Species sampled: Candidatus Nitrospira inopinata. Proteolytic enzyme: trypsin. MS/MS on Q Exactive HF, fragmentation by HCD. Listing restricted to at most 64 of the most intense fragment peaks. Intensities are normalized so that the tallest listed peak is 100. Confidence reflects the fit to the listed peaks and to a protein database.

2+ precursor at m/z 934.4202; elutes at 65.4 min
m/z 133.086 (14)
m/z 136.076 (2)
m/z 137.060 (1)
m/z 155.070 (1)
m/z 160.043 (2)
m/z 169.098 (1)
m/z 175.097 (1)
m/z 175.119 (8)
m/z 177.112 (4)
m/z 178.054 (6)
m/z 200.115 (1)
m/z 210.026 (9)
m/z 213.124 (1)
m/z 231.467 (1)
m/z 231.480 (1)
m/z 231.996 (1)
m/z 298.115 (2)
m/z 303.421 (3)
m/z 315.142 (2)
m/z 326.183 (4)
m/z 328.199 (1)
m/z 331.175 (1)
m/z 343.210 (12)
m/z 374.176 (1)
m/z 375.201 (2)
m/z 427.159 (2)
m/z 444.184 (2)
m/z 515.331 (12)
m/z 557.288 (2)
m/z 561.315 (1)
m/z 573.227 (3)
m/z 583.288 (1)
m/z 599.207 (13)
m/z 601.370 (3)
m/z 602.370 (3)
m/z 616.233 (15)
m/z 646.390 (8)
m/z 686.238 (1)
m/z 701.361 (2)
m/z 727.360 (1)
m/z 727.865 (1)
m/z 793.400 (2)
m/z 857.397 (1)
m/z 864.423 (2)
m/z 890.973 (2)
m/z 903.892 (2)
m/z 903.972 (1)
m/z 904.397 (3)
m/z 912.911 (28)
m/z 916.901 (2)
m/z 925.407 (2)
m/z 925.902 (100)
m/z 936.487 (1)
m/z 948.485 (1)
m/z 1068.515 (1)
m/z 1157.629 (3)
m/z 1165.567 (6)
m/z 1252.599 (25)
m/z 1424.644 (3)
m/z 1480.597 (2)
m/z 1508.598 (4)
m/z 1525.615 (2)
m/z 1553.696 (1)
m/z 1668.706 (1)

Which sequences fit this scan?
1. (+43.01)-RDEGDSPGFYGATEPAR (confidence 90%)

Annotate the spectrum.
136.08: immonium Y | 169.10: internal-PA | 175.12: y1 | 200.12: b1 | 298.12: b2-NH3 | 315.14: b2 | 326.18: y3-NH3 | 343.21: y3 | 427.16: b3-NH3 | 444.18: b3 | 583.29: y11++ | 599.21: b5-NH3 | 616.23: b5 | 686.24: b6-NH3 | 701.36: y7 | 864.42: y8 | 925.41: p-H2O++ | 925.90: p-NH3++ | 1068.52: y10 | 1165.57: y11 | 1252.60: y12 | 1424.64: y14 | 1508.60: b14-NH3 | 1525.62: b14 | 1553.70: y15 | 1668.71: y16

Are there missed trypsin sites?
Yes: after R1 (1 in all).